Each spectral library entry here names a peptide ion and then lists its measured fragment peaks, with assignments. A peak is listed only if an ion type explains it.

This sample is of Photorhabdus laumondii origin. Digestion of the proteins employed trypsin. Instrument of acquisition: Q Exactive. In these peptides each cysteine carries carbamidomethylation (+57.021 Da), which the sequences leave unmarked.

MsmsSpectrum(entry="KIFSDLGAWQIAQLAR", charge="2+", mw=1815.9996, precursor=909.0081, msms=[
    (171.113,0.03,"LG internal"),
    (175.119,0.17,"y1"),
    (214.191,0.08,"a2"),
    (224.176,0.07,"b2-H2O"),
    (225.160,0.04,"b2-NH3"),
    (233.165,0.04,"IF-CO internal"),
    (242.150,0.04,"QI internal"),
    (242.186,0.15,"b2"),
    (246.156,0.11,"y2"),
    (261.160,0.05,"IF internal"),
    (332.125,0.03,"FSD-H2O internal"),
    (342.214,0.02,"y3-NH3"),
    (350.135,0.10,"FSD internal"),
    (359.240,0.11,"y3"),
    (361.261,0.07,"a3"),
    (371.245,0.06,"b3-H2O"),
    (372.227,0.03,"b3-NH3"),
    (389.258,0.11,"b3"),
    (448.292,0.03,"a4"),
    (458.279,0.03,"b4-H2O"),
    (463.220,0.12,"IFSD internal"),
    (476.290,0.06,"b4"),
    (487.300,0.13,"y4"),
    (558.337,0.31,"y5"),
    (563.318,0.03,"a5"),
    (573.309,0.06,"b5-H2O"),
    (574.290,0.04,"b5-NH3"),
    (591.316,0.27,"b5"),
    (671.421,0.21,"y6"),
    (676.403,0.15,"a6"),
    (686.384,0.04,"b6-H2O"),
    (704.399,0.21,"b6"),
    (761.418,0.08,"b7"),
    (782.457,0.02,"y7-NH3"),
    (788.423,0.04,"y14++"),
    (799.479,0.31,"y7"),
    (804.463,0.05,"a8"),
    (814.448,0.03,"b8-H2O"),
    (832.457,0.16,"b8"),
    (900.003,0.13,"precursor-H2O++"),
    (900.501,0.26,"precursor-NH3++"),
    (985.559,0.54,"y8"),
    (990.547,0.03,"a9"),
    (1018.531,0.10,"b9"),
    (1056.596,0.30,"y9"),
    (1113.617,1.00,"y10"),
    (1146.592,0.07,"b10"),
    (1226.703,0.50,"y11"),
    (1259.675,0.05,"b11"),
    (1330.713,0.06,"b12"),
    (1341.730,0.25,"y12"),
    (1428.761,0.50,"y13"),
    (1458.779,0.03,"b13"),
    (1557.812,0.02,"y14-H2O"),
    (1571.852,0.02,"b14"),
    (1575.831,0.79,"y14"),
    (1642.904,0.03,"b15"),
    (1688.915,0.18,"y15")
])
ID confidence: confident

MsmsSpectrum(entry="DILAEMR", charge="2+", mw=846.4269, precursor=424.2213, msms=[
    (86.097,0.62,"imm L/I"),
    (88.040,0.03,"a1"),
    (102.056,0.02,"imm E"),
    (104.053,0.04,"imm M"),
    (112.087,0.01,"imm R-NH3"),
    (157.134,0.05,"LA-CO internal"),
    (158.093,0.02,"y1-NH3"),
    (175.119,0.11,"y1"),
    (185.129,0.04,"LA internal"),
    (201.124,1.00,"a2"),
    (229.119,0.22,"b2"),
    (289.134,0.04,"y2-NH3"),
    (306.160,0.17,"y2"),
    (310.167,0.01,"y5++"),
    (314.171,0.02,"LAE internal"),
    (342.203,0.02,"b3"),
    (418.176,0.01,"y3-NH3"),
    (435.203,0.08,"y3"),
    (506.240,0.29,"y4"),
    (602.297,0.01,"y5-NH3"),
    (619.324,0.49,"y5")
])
ID confidence: confident

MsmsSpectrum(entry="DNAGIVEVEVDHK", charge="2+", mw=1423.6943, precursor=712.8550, msms=[
    (110.072,0.28,"imm H"),
    (129.103,0.03,"y1-H2O"),
    (130.086,0.02,"y1-NH3"),
    (143.118,0.03,"GI-CO internal"),
    (147.113,0.04,"y1"),
    (158.093,0.01,"NA-CO internal"),
    (171.113,0.04,"GI internal"),
    (186.088,0.06,"NA internal"),
    (202.083,0.09,"a2"),
    (212.067,0.06,"b2-H2O"),
    (213.051,0.06,"b2-NH3"),
    (229.118,0.05,"VE internal"),
    (230.077,0.75,"b2"),
    (242.150,0.07,"AGI internal"),
    (243.109,0.02,"NAG internal"),
    (253.093,0.04,"DH internal"),
    (266.161,0.10,"y2-H2O"),
    (283.105,0.05,"b3-H2O"),
    (284.088,0.03,"b3-NH3"),
    (284.172,0.40,"y2"),
    (301.112,0.27,"b3"),
    (302.120,0.03,"b3 iso1"),
    (328.189,0.01,"VEV internal"),
    (330.143,0.02,"a4"),
    (340.125,0.06,"b4-H2O"),
    (341.109,0.38,"b4-NH3"),
    (341.221,0.02,"AGIV internal"),
    (356.194,0.02,"NAGI internal"),
    (358.136,0.71,"b4"),
    (381.187,0.03,"y3-H2O"),
    (399.197,0.14,"y3"),
    (443.225,0.17,"a5"),
    (453.209,0.02,"b5-H2O"),
    (454.193,0.15,"b5-NH3"),
    (457.225,0.03,"VEVE internal"),
    (471.220,0.20,"b5"),
    (477.751,0.06,"y8++"),
    (498.267,0.11,"y4"),
    (542.293,0.02,"a6"),
    (553.265,0.07,"b6-NH3"),
    (562.801,0.04,"y10++"),
    (563.305,0.05,"y10++ iso1"),
    (570.285,0.04,"b6"),
    (598.322,0.06,"y11++"),
    (609.297,0.04,"y5-H2O"),
    (627.310,0.16,"y5"),
    (682.311,0.03,"b7-NH3"),
    (703.844,0.02,"precursor-H2O++"),
    (704.343,0.03,"precursor-NH3++"),
    (708.365,0.03,"y6-H2O"),
    (726.378,0.22,"y6"),
    (780.388,0.03,"b8-H2O"),
    (837.414,0.10,"y7-H2O"),
    (855.423,0.51,"y7"),
    (936.481,0.11,"y8-H2O"),
    (954.490,1.00,"y8"),
    (1049.560,0.02,"y9-H2O"),
    (1067.574,0.17,"y9"),
    (1106.593,0.04,"y10-H2O"),
    (1124.604,0.33,"y10"),
    (1177.621,0.01,"y11-H2O"),
    (1195.629,0.09,"y11")
])
ID confidence: confident